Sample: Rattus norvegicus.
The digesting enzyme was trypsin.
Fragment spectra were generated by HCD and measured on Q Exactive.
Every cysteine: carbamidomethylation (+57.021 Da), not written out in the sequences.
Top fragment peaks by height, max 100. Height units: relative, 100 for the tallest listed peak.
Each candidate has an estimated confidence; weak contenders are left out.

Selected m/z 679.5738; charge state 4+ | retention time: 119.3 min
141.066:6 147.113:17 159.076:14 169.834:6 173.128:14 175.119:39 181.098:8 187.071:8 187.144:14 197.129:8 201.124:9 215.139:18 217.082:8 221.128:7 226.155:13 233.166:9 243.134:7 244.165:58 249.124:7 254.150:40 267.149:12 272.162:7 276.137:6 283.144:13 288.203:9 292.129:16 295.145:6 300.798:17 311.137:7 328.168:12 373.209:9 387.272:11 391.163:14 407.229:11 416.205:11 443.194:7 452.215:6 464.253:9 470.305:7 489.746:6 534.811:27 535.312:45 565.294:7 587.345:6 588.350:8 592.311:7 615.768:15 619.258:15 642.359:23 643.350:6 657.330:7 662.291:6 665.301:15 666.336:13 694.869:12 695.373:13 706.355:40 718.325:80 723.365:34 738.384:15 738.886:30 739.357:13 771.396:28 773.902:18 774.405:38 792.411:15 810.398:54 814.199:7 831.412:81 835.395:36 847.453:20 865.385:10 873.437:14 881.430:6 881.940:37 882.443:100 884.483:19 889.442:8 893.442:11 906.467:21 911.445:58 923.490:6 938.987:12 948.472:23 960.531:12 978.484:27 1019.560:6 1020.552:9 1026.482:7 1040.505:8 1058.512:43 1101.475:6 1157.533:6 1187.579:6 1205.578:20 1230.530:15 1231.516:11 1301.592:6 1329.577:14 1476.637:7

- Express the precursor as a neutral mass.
  Computed: 2714.266 Da. Method: (m/z − 1.00728) × 4.

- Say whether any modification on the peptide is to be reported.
  Yes, namely oxidation on M19.

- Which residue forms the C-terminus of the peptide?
  Arginine (R).

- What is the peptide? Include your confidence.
  KDYHIEEGEEVFYQLEGDM[Oxidation]VLR - 0.99

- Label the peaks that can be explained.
  y1	175.119
y2	288.203
y3	387.272
y4-CH4SO	470.305
b10^2	615.768
y6-CH4SO	642.359
b5	657.330
b11^2	665.301
y6	706.355
y7-CH4SO	771.396
y7	835.395
y8-CH4SO	884.483
y8	948.472
y9-H2O	1058.512
b9	1101.475
b10	1230.530
a11	1301.592
b11	1329.577
Further peaks fit a co-eluting peptide: M[Oxidation]KDPMVIFFTSGTTGYPK (3+), giving y1 147.113, y2 244.165, b2 276.137, b3 391.163, y3 407.229, y4 464.253, y5 565.294, b5 619.258, b6 718.325, y7 723.365, y8 810.398, b7 831.412, y9 911.445, b8 978.484, y11 1205.578